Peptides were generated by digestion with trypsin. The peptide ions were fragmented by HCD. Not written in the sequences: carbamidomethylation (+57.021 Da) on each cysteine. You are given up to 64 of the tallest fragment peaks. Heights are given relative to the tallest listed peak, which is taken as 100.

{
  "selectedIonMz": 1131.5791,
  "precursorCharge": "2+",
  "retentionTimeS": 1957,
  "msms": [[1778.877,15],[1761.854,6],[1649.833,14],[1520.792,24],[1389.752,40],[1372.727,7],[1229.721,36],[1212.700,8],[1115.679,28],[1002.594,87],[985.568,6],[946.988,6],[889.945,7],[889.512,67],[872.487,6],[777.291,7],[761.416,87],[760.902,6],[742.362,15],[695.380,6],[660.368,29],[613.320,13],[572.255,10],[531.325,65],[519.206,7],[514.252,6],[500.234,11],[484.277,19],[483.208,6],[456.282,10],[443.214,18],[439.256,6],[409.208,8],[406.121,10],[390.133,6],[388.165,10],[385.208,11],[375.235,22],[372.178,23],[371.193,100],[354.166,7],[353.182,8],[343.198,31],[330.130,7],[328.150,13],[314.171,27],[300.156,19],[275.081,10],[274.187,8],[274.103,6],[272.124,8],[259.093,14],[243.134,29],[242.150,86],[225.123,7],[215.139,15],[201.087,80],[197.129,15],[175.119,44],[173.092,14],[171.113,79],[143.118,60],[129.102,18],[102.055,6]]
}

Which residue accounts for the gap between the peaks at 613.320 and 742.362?
The step is 129.042; glutamate (E) has residue mass 129.043 and matches it.

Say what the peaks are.
175.12 [y1 +R], 274.19 [y2 +V], 375.24 [y3 +T], 531.33 [y5 +GV], 660.37 [y6 +E], 761.42 [y7 +T], 889.51 [y8 +K], 1002.59 [y9 +L], 1115.68 [y10 +I], 1229.72 [y11 +N], 1389.75 [y12 +C], 695.38 [y12^2], 1520.79 [y13 +M], 760.90 [y13^2], 1649.83 [y14 +E], 1778.88 [y15 +E], 889.95 [y15^2], 171.11 [b2 +AV], 242.15 [b3 +A], 371.19 [b4 +E], 484.28 [b5 +I], 613.32 [b6 +E], 742.36 [b7 +E], 872.49 [y8-NH3], 985.57 [y9-NH3], 1212.70 [y11-NH3], 1372.73 [y12-NH3], 1761.85 [y15-NH3], 353.18 [b4-H2O], 143.12 [a2], 343.20 [a4], 456.28 [a5], 173.09 [internal AE-CO], 201.09 [internal AE], 215.14 [internal EI-CO], 225.12 [internal EI-H2O], 243.13 [internal EI], 259.09 [internal EE], 275.08 [internal CN], 300.16 [internal VAE], 314.17 [internal AEI], 354.17 [internal EIE-H2O], 372.18 [internal EIE], 388.17 [internal CNI], 390.13 [internal EEM], 406.12 [internal MCN], 443.21 [internal AEIE], 519.21 [internal MCNI], 102.06 [imm. E]

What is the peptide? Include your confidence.
- AVAEIEEMCNILKTEGVTVR, probability 99%

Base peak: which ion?
That's b4 at m/z 371.193, in other words the first 4 residues (AVAE), charge 1+.

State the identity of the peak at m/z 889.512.
m/z 889.512 represents y8, namely the last 8 residues (KTEGVTVR), charge 1+.